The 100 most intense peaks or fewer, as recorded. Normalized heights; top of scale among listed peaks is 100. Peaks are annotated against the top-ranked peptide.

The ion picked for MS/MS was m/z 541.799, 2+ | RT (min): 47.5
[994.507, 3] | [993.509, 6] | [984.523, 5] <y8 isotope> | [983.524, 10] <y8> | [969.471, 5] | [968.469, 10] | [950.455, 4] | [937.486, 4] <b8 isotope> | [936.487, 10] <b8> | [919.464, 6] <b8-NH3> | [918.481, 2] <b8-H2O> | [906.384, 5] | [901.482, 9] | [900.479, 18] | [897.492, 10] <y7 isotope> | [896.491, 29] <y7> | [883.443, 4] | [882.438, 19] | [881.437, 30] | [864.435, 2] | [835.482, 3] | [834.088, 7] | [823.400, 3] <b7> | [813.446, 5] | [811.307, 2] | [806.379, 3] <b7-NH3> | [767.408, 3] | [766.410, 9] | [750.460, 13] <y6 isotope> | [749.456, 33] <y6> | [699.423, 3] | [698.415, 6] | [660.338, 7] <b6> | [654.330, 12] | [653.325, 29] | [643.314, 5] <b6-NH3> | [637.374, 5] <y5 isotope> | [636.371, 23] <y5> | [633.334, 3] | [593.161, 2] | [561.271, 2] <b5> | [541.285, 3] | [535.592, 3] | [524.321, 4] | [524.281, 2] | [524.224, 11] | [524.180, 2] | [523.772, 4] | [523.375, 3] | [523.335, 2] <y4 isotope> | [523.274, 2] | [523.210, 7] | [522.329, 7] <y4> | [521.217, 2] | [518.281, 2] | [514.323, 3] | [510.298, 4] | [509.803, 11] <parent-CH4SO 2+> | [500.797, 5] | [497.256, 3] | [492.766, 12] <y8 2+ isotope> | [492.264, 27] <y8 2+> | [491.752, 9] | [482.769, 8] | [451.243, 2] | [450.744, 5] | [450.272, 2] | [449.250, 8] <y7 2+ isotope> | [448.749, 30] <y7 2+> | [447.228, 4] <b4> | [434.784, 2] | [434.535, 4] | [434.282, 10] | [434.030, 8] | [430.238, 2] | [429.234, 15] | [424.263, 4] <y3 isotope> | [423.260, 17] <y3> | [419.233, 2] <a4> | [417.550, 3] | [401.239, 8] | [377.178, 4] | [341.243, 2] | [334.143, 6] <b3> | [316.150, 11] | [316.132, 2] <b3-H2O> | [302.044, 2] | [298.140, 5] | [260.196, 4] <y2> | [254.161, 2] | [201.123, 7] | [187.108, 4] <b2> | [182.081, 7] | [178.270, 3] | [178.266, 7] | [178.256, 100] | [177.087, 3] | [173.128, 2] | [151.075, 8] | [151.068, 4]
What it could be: {"VSM(+15.99)LNVYLK": "99%"}
PTMs: oxidation on M3; Molecular formula: C49H83N11O14S; Explained intensity: 38%; Bond coverage: 8 of 8; Source protein: Cytochrome c oxidase subunit 6A1, mitochondrial (COX6A1, P12074)
Further peaks fit a co-eluting peptide: ISDLIRDSY (2+), giving 182.081 [y1]; 201.123 [b2]; 316.150 [b3]; 429.234 [b4]; 653.325 [y5]; 698.415 [b6]; 766.410 [y6]; 813.446 [b7]; 881.437 [y7]; 900.479 [b8]; 968.469 [y8]

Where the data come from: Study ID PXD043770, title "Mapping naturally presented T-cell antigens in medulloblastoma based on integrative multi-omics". The sample comes from Homo sapiens. The sample: material: brain tumor tissue; clinical group: medulloblastoma; extract: HLA class I immunoprecipitation (W6/32). Prep note: protease digestion skipped. Recorded with CID fragmentation (instrument: Orbitrap Fusion Lumos).